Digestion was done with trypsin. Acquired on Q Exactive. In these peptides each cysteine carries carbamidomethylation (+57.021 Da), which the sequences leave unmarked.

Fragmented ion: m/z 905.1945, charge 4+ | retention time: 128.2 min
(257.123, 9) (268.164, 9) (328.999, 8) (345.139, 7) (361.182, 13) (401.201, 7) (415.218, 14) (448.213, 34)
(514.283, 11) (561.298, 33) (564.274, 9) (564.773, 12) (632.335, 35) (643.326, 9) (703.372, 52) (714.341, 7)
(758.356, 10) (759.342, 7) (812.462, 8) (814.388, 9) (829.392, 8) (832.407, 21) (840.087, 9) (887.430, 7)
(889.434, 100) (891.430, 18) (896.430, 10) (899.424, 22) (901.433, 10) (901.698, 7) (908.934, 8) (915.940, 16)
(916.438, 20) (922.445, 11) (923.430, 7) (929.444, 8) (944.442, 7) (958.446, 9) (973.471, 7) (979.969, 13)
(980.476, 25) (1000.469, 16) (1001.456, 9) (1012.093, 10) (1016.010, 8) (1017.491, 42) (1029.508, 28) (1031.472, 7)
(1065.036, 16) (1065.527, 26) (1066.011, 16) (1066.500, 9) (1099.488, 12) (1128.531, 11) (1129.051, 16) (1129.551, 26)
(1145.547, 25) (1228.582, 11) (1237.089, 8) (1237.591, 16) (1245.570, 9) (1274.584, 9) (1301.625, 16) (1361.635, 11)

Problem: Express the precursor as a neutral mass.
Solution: The calculation (m/z − 1.00728) × 4 returns 3616.749 Da.

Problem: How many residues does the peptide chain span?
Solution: 34 residues in total.

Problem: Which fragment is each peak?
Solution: 257.12 QQ internal | 268.16 b3-H2O | 345.14 QSE internal | 361.18 y3 | 401.20 TAEV internal | 415.22 b4 | 448.21 y4 | 514.28 b5 | 561.30 y5 | 564.27 y11-H2O 2+ | 564.77 y11-NH3 2+ | 632.34 y6 | 643.33 b6 | 703.37 y7 | 758.36 b7 | 829.39 b8 | 832.41 y8 | 889.43 y9 | 901.43 y18 2+ | 908.93 b16 2+ | 929.44 b26 3+ | 944.44 b17 2+ | 979.97 b18 2+ | 980.48 b18 2+ M+1 | 1000.47 y10-NH3 | 1017.49 y10 | 1029.51 b19 2+ | 1065.04 b20 2+ | 1099.49 b10-H2O | 1128.53 y11-NH3 | 1129.05 b21 2+ | 1129.55 b21 2+ M+1 | 1145.55 y11 | 1228.58 b23-NH3 2+ | 1237.09 b23 2+ | 1237.59 b23 2+ M+1 | 1245.57 b11 | 1274.58 y12 | 1361.64 y13

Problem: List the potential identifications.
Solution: LTAEVEN[+0.9840]AKCQNSKLEAAVAQSEQQGEAALSDAR (0.95)

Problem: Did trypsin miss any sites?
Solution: 2 missed: after K9 and K14.